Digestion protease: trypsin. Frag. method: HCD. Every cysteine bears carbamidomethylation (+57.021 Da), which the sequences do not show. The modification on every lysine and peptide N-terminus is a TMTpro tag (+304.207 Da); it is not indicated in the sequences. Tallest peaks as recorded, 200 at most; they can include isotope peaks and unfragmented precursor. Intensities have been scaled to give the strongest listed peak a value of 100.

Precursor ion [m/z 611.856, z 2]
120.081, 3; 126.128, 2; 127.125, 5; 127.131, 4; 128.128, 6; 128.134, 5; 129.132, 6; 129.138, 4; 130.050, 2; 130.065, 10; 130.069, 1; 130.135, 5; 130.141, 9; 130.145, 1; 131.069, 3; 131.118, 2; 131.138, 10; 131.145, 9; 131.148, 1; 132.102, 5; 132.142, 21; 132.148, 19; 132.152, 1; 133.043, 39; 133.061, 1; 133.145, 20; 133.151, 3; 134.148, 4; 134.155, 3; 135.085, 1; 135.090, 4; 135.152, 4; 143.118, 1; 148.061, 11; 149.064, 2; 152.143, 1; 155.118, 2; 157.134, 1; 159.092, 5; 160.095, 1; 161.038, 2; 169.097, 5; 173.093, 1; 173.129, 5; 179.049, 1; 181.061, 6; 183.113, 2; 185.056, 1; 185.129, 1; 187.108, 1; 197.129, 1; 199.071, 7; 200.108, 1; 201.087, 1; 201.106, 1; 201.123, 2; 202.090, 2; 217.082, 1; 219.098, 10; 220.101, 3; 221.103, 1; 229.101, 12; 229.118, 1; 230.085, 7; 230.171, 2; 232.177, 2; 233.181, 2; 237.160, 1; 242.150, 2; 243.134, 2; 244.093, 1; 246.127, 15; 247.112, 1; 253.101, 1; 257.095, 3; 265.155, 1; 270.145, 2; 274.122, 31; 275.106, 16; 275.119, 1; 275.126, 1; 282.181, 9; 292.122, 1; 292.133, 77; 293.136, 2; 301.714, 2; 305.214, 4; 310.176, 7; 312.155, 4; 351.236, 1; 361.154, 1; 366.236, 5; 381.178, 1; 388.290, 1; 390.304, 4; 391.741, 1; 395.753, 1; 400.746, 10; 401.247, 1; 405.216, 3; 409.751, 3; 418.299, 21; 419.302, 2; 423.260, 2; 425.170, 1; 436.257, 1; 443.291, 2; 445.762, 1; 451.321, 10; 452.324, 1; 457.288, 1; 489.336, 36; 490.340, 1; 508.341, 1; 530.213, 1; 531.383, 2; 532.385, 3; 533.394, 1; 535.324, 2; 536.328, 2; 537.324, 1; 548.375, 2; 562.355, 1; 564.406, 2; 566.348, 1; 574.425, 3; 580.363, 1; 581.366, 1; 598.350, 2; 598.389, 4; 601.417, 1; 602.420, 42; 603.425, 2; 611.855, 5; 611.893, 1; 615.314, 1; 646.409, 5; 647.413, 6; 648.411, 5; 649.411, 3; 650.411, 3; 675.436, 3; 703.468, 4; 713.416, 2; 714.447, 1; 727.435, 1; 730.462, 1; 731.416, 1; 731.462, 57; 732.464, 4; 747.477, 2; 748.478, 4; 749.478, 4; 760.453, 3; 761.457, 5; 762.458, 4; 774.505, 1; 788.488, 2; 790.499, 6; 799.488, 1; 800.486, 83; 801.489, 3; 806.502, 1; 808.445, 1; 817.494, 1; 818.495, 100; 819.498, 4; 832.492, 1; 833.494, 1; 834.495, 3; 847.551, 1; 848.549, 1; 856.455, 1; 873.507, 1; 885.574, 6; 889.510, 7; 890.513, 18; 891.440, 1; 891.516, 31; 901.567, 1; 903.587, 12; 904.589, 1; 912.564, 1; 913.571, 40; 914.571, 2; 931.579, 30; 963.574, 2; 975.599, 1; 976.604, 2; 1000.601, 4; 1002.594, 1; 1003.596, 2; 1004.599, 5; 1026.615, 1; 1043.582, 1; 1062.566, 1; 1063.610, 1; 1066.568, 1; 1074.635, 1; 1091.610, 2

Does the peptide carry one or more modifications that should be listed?
Modifications to report: none.

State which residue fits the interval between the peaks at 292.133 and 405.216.
Taking the difference yields 113.083, in agreement with leucine or isoleucine (L/I), residue mass 113.084.

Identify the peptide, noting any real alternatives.
LALESICL
Conf.: high
Competing matches: none

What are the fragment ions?
292.133 y2; 405.216 y3; 418.299 b1; 489.336 b2; 602.420 b3; 731.462 b4; 818.495 b5; 931.579 b6; 1091.610 b7; 274.122 y2-H2O; 800.486 b5-H2O; 913.571 b6-H2O; 390.304 a1; 574.425 a3; 703.468 a4; 790.499 a5; 903.587 a6; 1063.610 a7; 611.855 precursor++; 157.134 internal AL-CO; 173.129 internal SI-CO; 183.113 internal SI-H2O; 185.129 internal AL; 199.071 internal ES-H2O; 201.123 internal SI; 217.082 internal ES; 243.134 internal LE; 361.154 internal SIC; 133.043 immonium C(cam); 305.214 intact tag; 126.128 reporter ion; 127.125 reporter ion; 127.131 reporter ion; 128.128 reporter ion; 128.134 reporter ion; 129.132 reporter ion; 129.138 reporter ion; 130.135 reporter ion; 130.141 reporter ion; 130.145 reporter ion; 131.138 reporter ion; 131.145 reporter ion; 131.148 reporter ion; 132.142 reporter ion; 132.148 reporter ion; 132.152 reporter ion; 133.145 reporter ion; 133.151 reporter ion; 134.148 reporter ion; 134.155 reporter ion; 135.152 reporter ion; 275.126 y2-H2O 13C; 293.136 y2 13C; 419.302 b1 13C; 490.340 b2 13C; 603.425 b3 13C; 732.464 b4 13C; 801.489 b5-H2O 13C; 819.498 b5 13C; 904.589 a6 13C; 914.571 b6-H2O 13C

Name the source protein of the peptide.
Cytoplasmic dynein 1 heavy chain 1 (Dync1h1, Q9JHU4), residues 3317 to 3324.

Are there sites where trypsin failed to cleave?
It has none.

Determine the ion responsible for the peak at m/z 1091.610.
The peak at m/z 1091.610 comes from b7, that is, the first 7 residues (LALESIC), charge 1+.

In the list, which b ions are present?
b1, b2, b3, b4, b5, b6 and b7.